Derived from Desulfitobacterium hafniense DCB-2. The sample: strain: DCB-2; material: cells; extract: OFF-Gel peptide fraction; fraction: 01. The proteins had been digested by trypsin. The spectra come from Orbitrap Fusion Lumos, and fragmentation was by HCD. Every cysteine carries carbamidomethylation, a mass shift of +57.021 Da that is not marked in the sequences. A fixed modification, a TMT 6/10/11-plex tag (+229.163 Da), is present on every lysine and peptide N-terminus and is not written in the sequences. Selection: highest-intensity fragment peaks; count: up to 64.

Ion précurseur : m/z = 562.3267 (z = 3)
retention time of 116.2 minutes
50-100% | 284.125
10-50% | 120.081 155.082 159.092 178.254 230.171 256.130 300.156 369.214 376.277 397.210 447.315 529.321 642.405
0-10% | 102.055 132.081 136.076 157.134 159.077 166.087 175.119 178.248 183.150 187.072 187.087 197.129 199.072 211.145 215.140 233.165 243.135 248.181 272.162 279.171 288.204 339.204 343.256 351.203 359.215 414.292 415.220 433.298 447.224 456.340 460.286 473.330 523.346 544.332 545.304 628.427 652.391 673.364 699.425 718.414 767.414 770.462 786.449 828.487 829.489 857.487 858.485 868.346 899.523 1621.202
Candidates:
1) ALDLWALQQELR (confidence 0.98)
Molecular formula: C74[13C]4H126N19[15N]O21
Monoisotopic mass: 1683.9511 Da
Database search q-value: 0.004
Taxon: Desulfitobacterium hafniense
Stretches of unproven order: A1-L2, Q9-E10
Peak identities: y1 at 175.119 | y2 at 288.204 | y4 at 545.304 | y5 at 673.364 | y6 at 786.449 | y7 at 857.487 | b2 at 414.292 | b3 at 529.321 | b4 at 642.405 | b5 at 828.487 | b6 at 899.523 | imm(E) at 102.055 | imm(W) at 159.092 | tag ion at 230.171 | b5 iso1 at 829.489 | y7 iso1 at 858.485